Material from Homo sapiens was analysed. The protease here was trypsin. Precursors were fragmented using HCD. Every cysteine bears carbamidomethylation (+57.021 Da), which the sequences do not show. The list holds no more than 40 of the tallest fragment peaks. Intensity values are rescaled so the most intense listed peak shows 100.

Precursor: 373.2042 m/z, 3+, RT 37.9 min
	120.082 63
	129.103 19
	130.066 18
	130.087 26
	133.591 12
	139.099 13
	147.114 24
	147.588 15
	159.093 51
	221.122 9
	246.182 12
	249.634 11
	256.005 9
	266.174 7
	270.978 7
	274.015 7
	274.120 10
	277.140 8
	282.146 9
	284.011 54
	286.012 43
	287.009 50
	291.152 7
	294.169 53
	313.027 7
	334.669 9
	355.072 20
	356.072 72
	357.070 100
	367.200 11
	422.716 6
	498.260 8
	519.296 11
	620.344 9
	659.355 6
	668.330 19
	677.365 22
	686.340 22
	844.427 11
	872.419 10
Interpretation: RHFGTSWVK [99%]
Calculated monoisotopic mass: 1116.5829 Da
Error: +7.1 ppm
Matched intensity: 52%
Bond coverage: 7 of 8
Order not shown by the fragments: R1-H2
Peaks accounted for: 120.082 [immonium F], 129.103 [y1-H2O], 130.087 [y1-NH3], 147.114 [y1], 147.588 [b2^2], 159.093 [immonium W], 221.122 [b3^2], 246.182 [y2], 249.634 [b4^2], 266.174 [a2], 274.120 [int SW], 277.140 [b2-NH3], 291.152 [b5-H2O^2], 294.169 [b2], 334.669 [b6-H2O^2], 367.200 [parent-H2O^3], 498.260 [b4], 519.296 [y4], 620.344 [y5], 659.355 [y6-H2O], 668.330 [b6-H2O], 677.365 [y6], 686.340 [b6], 844.427 [a7], 872.419 [b7]